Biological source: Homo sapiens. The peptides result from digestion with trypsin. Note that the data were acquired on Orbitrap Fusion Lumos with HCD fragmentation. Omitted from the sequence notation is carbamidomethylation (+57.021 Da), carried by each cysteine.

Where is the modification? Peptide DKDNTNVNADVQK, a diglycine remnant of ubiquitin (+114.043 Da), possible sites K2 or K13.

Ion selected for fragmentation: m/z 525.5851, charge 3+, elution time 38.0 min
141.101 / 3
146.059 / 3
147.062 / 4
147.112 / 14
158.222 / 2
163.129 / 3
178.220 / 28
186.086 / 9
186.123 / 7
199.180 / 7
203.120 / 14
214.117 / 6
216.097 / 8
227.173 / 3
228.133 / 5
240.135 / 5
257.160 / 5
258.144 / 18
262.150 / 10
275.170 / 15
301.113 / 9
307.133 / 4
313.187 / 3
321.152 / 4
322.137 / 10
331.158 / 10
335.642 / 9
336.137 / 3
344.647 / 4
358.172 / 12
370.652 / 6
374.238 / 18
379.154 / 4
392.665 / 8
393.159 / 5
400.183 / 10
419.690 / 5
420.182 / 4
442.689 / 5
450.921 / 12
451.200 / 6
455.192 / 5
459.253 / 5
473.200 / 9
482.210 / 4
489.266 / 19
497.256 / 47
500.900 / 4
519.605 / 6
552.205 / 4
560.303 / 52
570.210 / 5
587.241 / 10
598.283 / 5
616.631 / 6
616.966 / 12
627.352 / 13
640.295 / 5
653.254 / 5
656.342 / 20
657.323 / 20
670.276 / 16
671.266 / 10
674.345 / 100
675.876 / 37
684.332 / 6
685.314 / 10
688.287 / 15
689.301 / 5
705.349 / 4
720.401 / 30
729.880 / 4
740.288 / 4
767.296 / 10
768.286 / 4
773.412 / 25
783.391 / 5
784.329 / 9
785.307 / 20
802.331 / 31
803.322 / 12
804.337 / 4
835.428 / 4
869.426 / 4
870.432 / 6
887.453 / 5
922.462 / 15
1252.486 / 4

The modification is on K2: DK[+114.0429]DNTNVNADVQK. The site that agrees with y5 at 560.303, y7 at 773.412 and b6 at 802.331 is K2 and not K13.

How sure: very high
Peak assignments: 147.112 = y1; 186.086 = int NA; 186.123 = int NV-CO; 214.117 = int NV; 216.097 = int NT; 228.133 = int VQ; 257.160 = y2-H2O; 258.144 = y2-NH3; 275.170 = y2; 301.113 = int NAD; 335.642 = b5-H2O++; 336.137 = b5-NH3++; 344.647 = b5++; 358.172 = b2; 374.238 = y3; 392.665 = b6-H2O++; 393.159 = b6-NH3++; 400.183 = int VNAD; 442.689 = b7-NH3++; 451.200 = b7++; 455.192 = b3-H2O; 473.200 = b3; 489.266 = y4; 560.303 = y5; 570.210 = b4-NH3; 587.241 = b4; 656.342 = y6-H2O; 657.323 = y6-NH3; 670.276 = b5-H2O; 671.266 = b5-NH3; 674.345 = y6; 688.287 = b5; 773.412 = y7; 784.329 = b6-H2O; 785.307 = b6-NH3; 802.331 = b6; 870.432 = y8-NH3; 887.453 = y8